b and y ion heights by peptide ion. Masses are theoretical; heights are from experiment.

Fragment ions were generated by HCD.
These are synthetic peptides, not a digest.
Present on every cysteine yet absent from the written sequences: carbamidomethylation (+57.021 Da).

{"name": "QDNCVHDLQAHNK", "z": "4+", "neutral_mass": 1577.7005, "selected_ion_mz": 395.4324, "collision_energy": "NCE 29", "peaks": [[131.081, 0.04, "y2(2+)"], [147.113, 0.32, "y1"], [199.611, 0.20, "y3(2+)"], [235.130, 0.15, "y4(2+)"], [244.093, 0.04, "b2"], [261.156, 0.67, "y2"], [321.498, 0.47, "y8(3+)"], [354.521, 0.21, "y9(3+)"], [355.701, 0.18, "y6(2+)"], [358.136, 0.14, "b3"], [398.215, 0.74, "y3"], [407.865, 0.17, "y10(3+)"], [413.214, 0.21, "y7(2+)"], [469.252, 0.78, "y4"], [478.206, 0.20, "b12(3+)"], [481.744, 1.00, "y8(2+)"], [491.706, 0.12, "b8(2+)"], [531.278, 0.22, "y9(2+)"], [597.310, 0.26, "y5"], [611.293, 0.19, "y10(2+)"], [710.394, 0.14, "y6"], [825.421, 0.26, "y7"], [962.480, 0.07, "y8"]]}

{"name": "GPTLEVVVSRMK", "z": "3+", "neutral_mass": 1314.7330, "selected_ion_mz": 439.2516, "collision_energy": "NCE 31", "peaks": [[147.113, 0.14, "y1"], [155.081, 0.26, "b2"], [256.129, 0.12, "b3"], [261.147, 0.03, "y4(2+)"], [278.153, 0.03, "y2"], [310.681, 0.12, "y5(2+)"], [360.215, 0.12, "y6(2+)"], [369.213, 0.02, "b4"], [409.749, 0.13, "y7(2+)"], [434.254, 0.06, "y3"], [474.271, 0.21, "y8(2+)"], [498.256, 0.05, "b5"], [521.286, 0.63, "y4"], [530.813, 0.20, "y9(2+)"], [581.337, 0.23, "y10(2+)"], [597.324, 0.06, "b6"], [620.355, 1.00, "y5"], [629.863, 0.01, "y11(2+)"], [696.393, 0.01, "b7"], [719.423, 0.58, "y6"], [818.492, 0.28, "y7"], [947.534, 0.23, "y8"], [1060.618, 0.02, "y9"]]}

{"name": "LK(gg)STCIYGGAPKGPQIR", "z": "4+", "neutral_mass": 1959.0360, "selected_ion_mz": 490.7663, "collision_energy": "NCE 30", "peaks": [[175.119, 0.03, "y1"], [349.719, 0.05, "y6(2+)"], [352.673, 0.02, "b5(2+)"], [356.229, 0.03, "b2"], [381.880, 0.02, "y11(3+)"], [398.245, 0.39, "y7(2+)"], [433.764, 0.05, "y8(2+)"], [462.275, 0.11, "y9(2+)"], [490.785, 1.00, "y10(2+)"], [513.314, 0.05, "y4"], [544.309, 0.03, "b4"], [570.336, 0.25, "y5"], [572.317, 0.58, "y11(2+)"], [628.859, 0.05, "y12(2+)"], [698.431, 0.07, "y6"], [704.340, 0.24, "b5"], [795.484, 0.19, "y7"], [817.424, 0.12, "b6"], [923.542, 0.01, "y9"], [980.564, 0.02, "y10"]]}

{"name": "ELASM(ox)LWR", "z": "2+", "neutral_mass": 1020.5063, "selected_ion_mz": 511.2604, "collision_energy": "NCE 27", "peaks": [[175.119, 0.33, "y1"], [243.134, 0.30, "b2"], [311.163, 0.09, "y4(2+)"], [314.171, 0.05, "b3"], [354.679, 0.37, "y5(2+)"], [361.198, 0.54, "y2"], [390.197, 0.33, "y6(2+)"], [446.739, 0.06, "y7(2+)"], [474.282, 0.57, "y3"], [621.318, 0.37, "y4"], [708.350, 0.74, "y5"], [779.387, 1.00, "y6"], [892.471, 0.03, "y7"]]}

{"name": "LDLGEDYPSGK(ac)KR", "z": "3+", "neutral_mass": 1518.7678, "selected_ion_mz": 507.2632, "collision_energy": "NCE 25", "peaks": [[229.118, 0.24, "b2"], [342.202, 0.03, "b3"], [357.716, 0.05, "y6(2+)"], [439.248, 0.11, "y7(2+)"], [496.762, 0.10, "y8(2+)"], [561.283, 0.13, "y9(2+)"], [589.794, 0.81, "y10(2+)"], [617.373, 0.02, "y5"], [646.336, 1.00, "y11(2+)"], [703.849, 0.58, "y12(2+)"], [714.426, 0.13, "y6"], [877.489, 0.02, "y7"], [992.516, 0.01, "y8"]]}

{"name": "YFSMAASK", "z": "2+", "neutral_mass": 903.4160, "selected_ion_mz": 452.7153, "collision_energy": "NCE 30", "peaks": [[147.113, 0.09, "y1"], [234.145, 0.20, "y2"], [305.182, 0.15, "y3"], [311.139, 0.20, "b2"], [376.219, 0.20, "y4"], [398.171, 0.04, "b3"], [507.260, 0.11, "y5"], [594.292, 1.00, "y6"], [741.360, 0.39, "y7"]]}

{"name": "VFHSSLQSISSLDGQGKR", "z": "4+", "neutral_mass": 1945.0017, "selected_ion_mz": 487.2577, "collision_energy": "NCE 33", "peaks": [[175.119, 0.17, "y1"], [273.161, 0.11, "y5(2+)"], [303.214, 0.03, "y2"], [330.675, 0.11, "y6(2+)"], [336.179, 0.01, "b6(2+)"], [354.196, 0.03, "y10(3+)"], [360.235, 0.21, "y3"], [384.203, 0.19, "b3"], [387.217, 0.22, "y7(2+)"], [400.208, 0.04, "b7(2+)"], [430.733, 0.32, "y8(2+)"], [443.725, 0.03, "b8(2+)"], [471.235, 0.09, "b4"], [474.249, 1.00, "y9(2+)"], [488.294, 0.06, "y4"], [530.791, 0.14, "y10(2+)"], [545.315, 0.72, "y5"], [558.267, 0.17, "b5"], [574.307, 0.17, "y11(2+)"], [638.336, 0.01, "y12(2+)"], [660.342, 0.85, "y6"], [671.351, 0.23, "b6"], [701.354, 0.03, "b13(2+)"], [773.426, 0.32, "y7"], [799.410, 0.10, "b7"], [860.458, 0.22, "y8"], [886.442, 0.13, "b8"], [947.490, 0.45, "y9"], [1060.575, 0.01, "y10"]]}

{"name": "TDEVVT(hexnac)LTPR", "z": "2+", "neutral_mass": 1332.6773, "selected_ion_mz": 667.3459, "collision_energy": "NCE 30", "peaks": [[175.119, 0.04, "y1"], [217.082, 0.81, "b2"], [272.172, 0.31, "y2"], [346.124, 1.00, "b3"], [373.219, 0.37, "y3"], [445.193, 0.54, "b4"], [486.303, 0.28, "y4"], [544.261, 0.10, "b5"], [790.430, 0.36, "y5"], [889.499, 0.60, "y6"], [988.567, 0.22, "y7"], [1117.610, 0.20, "y8"]]}

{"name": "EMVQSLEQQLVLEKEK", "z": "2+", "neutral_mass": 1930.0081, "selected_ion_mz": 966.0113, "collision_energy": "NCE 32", "peaks": [[147.113, 0.19, "y1"], [261.090, 1.00, "b2"], [276.155, 0.17, "y2"], [360.159, 0.17, "b3"], [404.250, 0.39, "y3"], [488.217, 0.07, "b4"], [533.293, 0.33, "y4"], [575.249, 0.05, "b5"], [646.377, 0.63, "y5"], [688.333, 0.06, "b6"], [745.445, 0.31, "y6"], [786.436, 0.10, "y13(2+)"], [835.970, 0.09, "y14(2+)"], [858.529, 0.23, "y7"], [901.490, 0.04, "y15(2+)"], [986.588, 0.13, "y8"], [1114.647, 0.22, "y9"], [1243.689, 0.50, "y10"], [1356.773, 0.22, "y11"], [1443.805, 0.51, "y12"], [1571.864, 0.13, "y13"], [1670.932, 0.05, "y14"]]}

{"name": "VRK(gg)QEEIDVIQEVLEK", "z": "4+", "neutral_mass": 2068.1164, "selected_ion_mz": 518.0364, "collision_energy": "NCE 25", "peaks": [[147.113, 0.03, "y1"], [256.177, 0.02, "b2"], [276.155, 0.04, "y2"], [373.208, 0.06, "y6(2+)"], [389.239, 0.09, "y3"], [429.750, 0.04, "y7(2+)"], [442.733, 0.03, "b6(2+)"], [488.308, 0.10, "y4"], [499.275, 0.06, "b7(2+)"], [527.946, 0.01, "b12(3+)"], [556.788, 0.51, "b8(2+)"], [593.340, 0.03, "y10(2+)"], [606.323, 1.00, "b9(2+)"], [617.350, 0.30, "y5"], [662.865, 0.16, "b10(2+)"], [726.894, 0.04, "b11(2+)"], [745.409, 0.48, "y6"], [755.416, 0.01, "b5"], [791.415, 0.04, "b12(2+)"], [840.949, 0.01, "b13(2+)"], [858.493, 0.03, "y7"], [884.458, 0.01, "b6"], [997.543, 0.02, "b7"], [1112.569, 0.04, "b8"], [1211.638, 0.02, "b9"]]}

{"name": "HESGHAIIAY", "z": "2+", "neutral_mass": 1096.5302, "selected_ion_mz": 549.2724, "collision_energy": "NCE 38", "peaks": [[182.081, 0.12, "y1"], [253.118, 0.07, "y2"], [267.109, 0.04, "b2"], [274.614, 1.00, "b5(2+)"], [310.133, 0.76, "b6(2+)"], [366.675, 0.14, "b7(2+)"], [411.162, 0.08, "b4"], [423.217, 0.01, "b8(2+)"], [548.221, 0.19, "b5"], [619.258, 0.36, "b6"], [732.342, 0.10, "b7"]]}

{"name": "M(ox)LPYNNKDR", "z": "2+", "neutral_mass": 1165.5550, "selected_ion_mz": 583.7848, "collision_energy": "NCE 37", "peaks": [[175.119, 0.59, "y1"], [261.127, 0.28, "b2"], [405.199, 0.05, "y6(2+)"], [453.725, 0.26, "y7(2+)"], [532.284, 0.32, "y4"], [646.327, 0.22, "y5"], [749.329, 0.05, "b6"], [809.390, 0.19, "y6"], [906.443, 1.00, "y7"]]}